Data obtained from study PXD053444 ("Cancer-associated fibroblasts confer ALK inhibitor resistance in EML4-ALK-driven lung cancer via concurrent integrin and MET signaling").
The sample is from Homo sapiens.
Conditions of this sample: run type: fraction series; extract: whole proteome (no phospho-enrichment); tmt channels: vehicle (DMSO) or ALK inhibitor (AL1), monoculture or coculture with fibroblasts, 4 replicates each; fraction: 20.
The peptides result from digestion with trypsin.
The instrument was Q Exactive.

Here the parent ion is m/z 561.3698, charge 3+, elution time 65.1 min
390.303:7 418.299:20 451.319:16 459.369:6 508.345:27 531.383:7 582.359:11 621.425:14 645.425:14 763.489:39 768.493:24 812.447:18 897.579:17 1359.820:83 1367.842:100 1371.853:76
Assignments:
- 451.319: y1
- 508.345: y2
- 621.425: y3
- 768.493: y4
- 418.299: b1
- 531.383: b2
- 645.425: b3
- 897.579: b5-NH3
- 390.303: a1
Putative IDs:
#1 [TMTpro]-ILNLRFLGK[TMTpro] (prob. 99%)
PTMs: a TMTpro tag on the N-terminus and a TMTpro tag on K9
Chemical formula: C67[13C]14H138N16[15N]4O17
Intensity explained: 31%
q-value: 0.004
Protein match: Transcription elongation factor SPT5 (SUPT5H, O00267)
Species: Homo sapiens
Neutral mass: 1681.088 Da